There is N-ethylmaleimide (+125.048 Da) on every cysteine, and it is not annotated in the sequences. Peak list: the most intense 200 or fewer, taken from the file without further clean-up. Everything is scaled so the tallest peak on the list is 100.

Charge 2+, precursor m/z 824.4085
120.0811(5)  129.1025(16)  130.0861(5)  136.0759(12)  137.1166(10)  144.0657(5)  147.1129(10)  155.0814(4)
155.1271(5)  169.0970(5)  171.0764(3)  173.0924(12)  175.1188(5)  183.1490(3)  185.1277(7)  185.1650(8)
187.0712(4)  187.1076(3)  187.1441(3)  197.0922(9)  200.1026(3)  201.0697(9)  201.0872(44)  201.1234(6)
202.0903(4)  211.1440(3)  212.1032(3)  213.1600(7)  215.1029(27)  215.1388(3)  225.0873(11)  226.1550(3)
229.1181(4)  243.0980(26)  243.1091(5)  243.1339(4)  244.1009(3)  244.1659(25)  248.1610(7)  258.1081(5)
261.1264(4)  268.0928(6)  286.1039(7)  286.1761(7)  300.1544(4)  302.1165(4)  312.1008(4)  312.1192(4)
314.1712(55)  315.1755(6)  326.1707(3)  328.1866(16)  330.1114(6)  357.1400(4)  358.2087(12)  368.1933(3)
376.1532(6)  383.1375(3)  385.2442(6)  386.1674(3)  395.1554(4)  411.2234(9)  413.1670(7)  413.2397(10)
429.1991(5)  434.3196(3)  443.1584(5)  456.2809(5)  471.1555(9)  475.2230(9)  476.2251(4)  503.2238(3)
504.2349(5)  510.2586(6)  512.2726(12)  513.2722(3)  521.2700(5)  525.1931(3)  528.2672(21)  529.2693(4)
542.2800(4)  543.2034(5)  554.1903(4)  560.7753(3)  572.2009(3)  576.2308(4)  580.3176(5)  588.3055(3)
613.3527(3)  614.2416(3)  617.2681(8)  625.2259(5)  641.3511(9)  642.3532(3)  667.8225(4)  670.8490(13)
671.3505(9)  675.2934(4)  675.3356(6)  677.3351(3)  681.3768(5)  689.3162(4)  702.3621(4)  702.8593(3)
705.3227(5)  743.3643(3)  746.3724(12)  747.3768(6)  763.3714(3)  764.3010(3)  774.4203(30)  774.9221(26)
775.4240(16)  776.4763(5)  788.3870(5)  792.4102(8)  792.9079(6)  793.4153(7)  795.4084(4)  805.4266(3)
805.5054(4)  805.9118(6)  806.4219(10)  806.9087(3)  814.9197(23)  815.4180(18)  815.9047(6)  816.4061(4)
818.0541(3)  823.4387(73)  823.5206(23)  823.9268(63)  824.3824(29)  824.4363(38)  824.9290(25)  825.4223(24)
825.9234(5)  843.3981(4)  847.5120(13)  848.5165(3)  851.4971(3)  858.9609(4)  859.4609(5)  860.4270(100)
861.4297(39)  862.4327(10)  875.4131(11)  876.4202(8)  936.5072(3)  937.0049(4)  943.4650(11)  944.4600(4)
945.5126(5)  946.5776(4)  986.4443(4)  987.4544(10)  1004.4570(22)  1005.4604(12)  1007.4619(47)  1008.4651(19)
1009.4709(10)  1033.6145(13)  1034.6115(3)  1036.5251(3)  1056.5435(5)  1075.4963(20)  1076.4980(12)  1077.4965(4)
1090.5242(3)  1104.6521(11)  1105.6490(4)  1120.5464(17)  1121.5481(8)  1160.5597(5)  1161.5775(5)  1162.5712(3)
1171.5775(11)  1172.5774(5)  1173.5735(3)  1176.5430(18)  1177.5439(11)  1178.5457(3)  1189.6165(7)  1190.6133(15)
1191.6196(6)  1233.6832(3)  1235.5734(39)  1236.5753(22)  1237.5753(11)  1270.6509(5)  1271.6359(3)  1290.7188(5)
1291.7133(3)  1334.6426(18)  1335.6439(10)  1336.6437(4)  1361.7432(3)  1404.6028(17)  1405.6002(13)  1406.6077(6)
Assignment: AEIVDIM(+15.99)PNQYNPK (near certain, 99%)
Modifications: oxidation on M7 | Elemental formula: C72H114N18O24S | Calculated mass: 1646.7974 Da | Precursor mass error: +3.1 ppm | Bond coverage: 11 of 13 | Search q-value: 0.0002 | Source protein: Tudor and KH domain-containing protein homolog (papi, Q9VQ91) | Location: 330-343 | Species: Drosophila melanogaster
Fragment matches: y1-H2O = 129.1025 | y1-NH3 = 130.0861 | immonium Y = 136.0759 | y1 = 147.1129 | a2 = 173.0924 | IV-CO internal = 185.1650 | VD-CO internal = 187.1076 | b2 = 201.0872 | DI-CO internal = 201.1234 | b2 M+1 = 202.0903 | PN internal = 212.1032 | IV internal = 213.1600 | VD internal = 215.1029 | EI-CO internal = 215.1388 | y2-H2O = 226.1550 | DI internal = 229.1181 | NQ internal = 243.1091 | EI internal = 243.1339 | y2 = 244.1659 | IM(+15.99) internal = 261.1264 | a3 = 286.1761 | b3 = 314.1712 | b3 M+1 = 315.1755 | IVD internal = 328.1866 | y3 = 358.2087 | DIM(+15.99) internal = 376.1532 | a4 = 385.2442 | b4 = 413.2397 | VDIM(+15.99) internal = 475.2230 | VDIM(+15.99) internal M+1 = 476.2251 | PNQY internal = 503.2238 | y8²⁺ = 504.2349 | b5-H2O = 510.2586 | y4 = 521.2700 | b5 = 528.2672 | b5 M+1 = 529.2693 | y9²⁺ = 560.7753 | a6 = 613.3527 | PNQYN internal = 617.2681 | b6 = 641.3511 | b6 M+1 = 642.3532 | y11²⁺ = 667.8225 | y6 = 763.3714 | b7 = 788.3870 | parent-CH4SO²⁺ = 792.4102 | parent-CH4SO²⁺ M+1 = 792.9079 | parent-CH4SO²⁺ M+2 = 793.4153 | y7-NH3 = 843.3981 | y7 = 860.4270 | y7 M+1 = 861.4297 | y7 M+2 = 862.4327 | y8-CH4SO = 943.4650 | y8-CH4SO M+1 = 944.4600 | y8 = 1007.4619 | y8 M+1 = 1008.4651 | y8 M+2 = 1009.4709 | y9-CH4SO = 1056.5435 | y9 = 1120.5464 | y9 M+1 = 1121.5481 | y10-CH4SO = 1171.5775 | y10-CH4SO M+1 = 1172.5774 | y10-CH4SO M+2 = 1173.5735 | y10 = 1235.5734 | y10 M+1 = 1236.5753 | y10 M+2 = 1237.5753 | y11-CH4SO = 1270.6509 | y11 = 1334.6426 | y11 M+1 = 1335.6439 | y11 M+2 = 1336.6437

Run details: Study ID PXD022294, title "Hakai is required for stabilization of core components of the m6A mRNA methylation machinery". Organism: Drosophila melanogaster. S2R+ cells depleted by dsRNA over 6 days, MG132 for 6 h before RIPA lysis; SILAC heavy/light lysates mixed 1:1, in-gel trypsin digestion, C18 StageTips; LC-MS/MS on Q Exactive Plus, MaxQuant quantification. Protein cleavage by trypsin. How were the spectra acquired? On Q Exactive Plus, using HCD.